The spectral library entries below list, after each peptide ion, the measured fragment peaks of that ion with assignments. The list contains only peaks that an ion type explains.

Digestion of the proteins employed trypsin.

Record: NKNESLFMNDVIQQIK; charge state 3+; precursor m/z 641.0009
1193.526   29% [b10]
1088.571   59% [y9]
957.547   100% [y8]
843.489   45% [y7]
833.429   93% [b7]
728.476   84% [y6]
686.355   74% [b6]
669.326   44% [b6-NH3]
573.257   32% [b5]
499.295   33% [y4-NH3]
388.250   32% [y3]
329.144   38% [internal NDV]
243.144   32% [b2]
147.110   26% [y1]
129.100   27% [y1-H2O]
120.080   71% [immonium F]
104.051   45% [immonium M]
Estimated probability: 99%

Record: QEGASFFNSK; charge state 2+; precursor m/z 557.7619
863.365   22% [b8-H2O]
857.411   50% [y8]
800.392   40% [y7]
749.314   44% [b7-H2O]
729.346   100% [y6]
642.331   58% [y5]
495.250   66% [y4]
456.171   25% [b5-NH3]
455.197   20% [b5-H2O]
369.132   23% [b4-NH3]
348.186   59% [y3]
331.164   38% [y3-NH3]
298.102   66% [b3-NH3]
258.107   25% [b2]
241.078   43% [b2-NH3]
240.097   34% [b2-H2O]
234.148   71% [y2]
120.081   25% [immonium F]
Estimated probability: 99%

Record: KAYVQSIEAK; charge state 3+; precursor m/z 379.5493
677.366   14% [b6]
660.340   13% [b6-NH3]
590.327   48% [b5]
547.303   100% [y5]
462.275   71% [b4]
460.275   16% [y4]
445.242   14% [b4-NH3]
444.258   12% [b4-H2O]
373.540   55% [prec-H2O+++]
363.203   53% [b3]
347.190   40% [y3]
345.196   15% [b3-H2O]
330.168   19% [y3-NH3]
329.182   49% [y3-H2O]
218.149   42% [y2]
129.102   23% [y1-H2O]
101.072   25% [immonium Q]
Estimated probability: 99%